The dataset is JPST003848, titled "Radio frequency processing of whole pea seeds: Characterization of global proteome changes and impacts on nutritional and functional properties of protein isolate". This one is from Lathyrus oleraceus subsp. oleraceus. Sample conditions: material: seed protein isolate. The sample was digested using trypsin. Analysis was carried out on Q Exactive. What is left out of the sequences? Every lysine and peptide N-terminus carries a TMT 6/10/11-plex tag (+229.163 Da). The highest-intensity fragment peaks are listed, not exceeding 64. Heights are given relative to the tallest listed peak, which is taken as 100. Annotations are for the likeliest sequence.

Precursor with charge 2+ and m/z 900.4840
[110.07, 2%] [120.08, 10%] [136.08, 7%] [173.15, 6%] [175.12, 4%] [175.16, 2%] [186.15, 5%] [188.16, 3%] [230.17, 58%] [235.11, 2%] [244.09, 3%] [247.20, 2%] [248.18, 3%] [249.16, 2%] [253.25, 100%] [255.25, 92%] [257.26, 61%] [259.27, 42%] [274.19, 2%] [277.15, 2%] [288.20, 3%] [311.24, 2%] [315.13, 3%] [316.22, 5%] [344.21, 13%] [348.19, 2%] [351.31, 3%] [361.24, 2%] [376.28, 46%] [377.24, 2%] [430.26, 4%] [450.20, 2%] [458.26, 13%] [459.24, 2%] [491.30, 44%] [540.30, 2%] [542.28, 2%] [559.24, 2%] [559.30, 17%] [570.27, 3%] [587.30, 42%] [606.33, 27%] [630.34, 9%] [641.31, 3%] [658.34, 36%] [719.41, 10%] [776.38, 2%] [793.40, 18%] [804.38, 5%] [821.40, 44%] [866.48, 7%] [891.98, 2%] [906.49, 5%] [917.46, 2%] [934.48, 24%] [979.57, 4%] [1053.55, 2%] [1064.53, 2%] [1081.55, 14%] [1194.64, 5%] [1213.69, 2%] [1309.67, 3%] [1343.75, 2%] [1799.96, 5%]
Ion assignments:
376.28 y1
491.30 y2
606.33 y3
719.41 y4
866.48 y5
979.57 y6
344.21 b1
458.26 b2
587.30 b3
658.34 b4
821.40 b5
934.48 b6
1081.55 b7
1194.64 b8
1309.67 b9
570.27 b3-NH3
641.31 b4-NH3
804.38 b5-NH3
917.46 b6-NH3
1064.53 b7-NH3
316.22 a1
430.26 a2
559.30 a3
630.34 a4
793.40 a5
906.49 a6
1053.55 a7
891.98 prec-NH3 2+
1799.96 prec
235.11 int(AY)
244.09 int(NE)
249.16 int(YL-CO)
277.15 int(YL)
315.13 int(NEA)
348.19 int(AYL)
120.08 Imm-F
136.08 Imm-Y
230.17 cleaved tag
First choice: NNEAYLFIN(deam)DK
Match confidence: high, 99%
Monoisotopic mass: 1798.9507 Da
Mass error: +1.5 ppm
Explained intensity: 59%
Bonds covered: 10 of 10
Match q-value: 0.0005
Neutral mass: 1798.953 Da